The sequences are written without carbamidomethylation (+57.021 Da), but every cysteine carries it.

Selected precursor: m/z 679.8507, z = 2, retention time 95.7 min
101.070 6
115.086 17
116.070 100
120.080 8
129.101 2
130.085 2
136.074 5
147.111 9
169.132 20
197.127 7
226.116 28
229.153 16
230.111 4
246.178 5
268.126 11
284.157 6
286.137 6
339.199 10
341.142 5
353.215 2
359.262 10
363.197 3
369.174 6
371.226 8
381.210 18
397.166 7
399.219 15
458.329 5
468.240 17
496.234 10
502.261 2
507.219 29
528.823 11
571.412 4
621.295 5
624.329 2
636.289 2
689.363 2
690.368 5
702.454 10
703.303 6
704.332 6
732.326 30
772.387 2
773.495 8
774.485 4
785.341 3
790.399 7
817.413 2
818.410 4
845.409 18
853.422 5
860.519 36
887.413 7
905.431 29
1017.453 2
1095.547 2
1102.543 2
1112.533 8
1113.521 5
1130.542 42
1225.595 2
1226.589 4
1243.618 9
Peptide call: SPTIPFFDPQIP - firm
Chemical formula: C66H95N13O18
Calculated mass: 1357.6918 Da
Error: -3.6 ppm
Source protein: Beta-casein (CSN2, P05814)
Protein positions: 120-131
Taxon: Homo sapiens
Precursor neutral mass: 1357.687 Da
Cleavage: one end was not made by the enzyme
Order not shown by the fragments: S1-T3, P5-F7, P9-Q10
Fragment matches:
ion	m/z
y1+ +P	116.070
y2+ +I	229.153
b3+ +SPT	286.137
b4+ +I	399.219
b7+ +PFF	790.399
b8+ +D	905.431
b10+ +PQ	1130.542
b11+ +I	1243.618
y3-H2O+	339.199
y7-H2O+	845.409
b3-H2O+	268.126
b4-H2O+	381.210
b8-H2O+	887.413
b10-H2O+	1112.533
b10-NH3+	1113.521
b11-NH3+	1226.589
a4+	371.226
a10+	1102.543
internal PQ	226.116
internal DPQ	341.142
internal PFFD	507.219
internal PFFDPQ	732.326
imm. Q	101.070
imm. F	120.080

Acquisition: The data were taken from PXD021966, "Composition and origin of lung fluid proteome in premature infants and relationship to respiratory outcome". Source species: Homo sapiens. The proteins had been digested by trypsin. MS/MS on Q Exactive, fragmentation by HCD.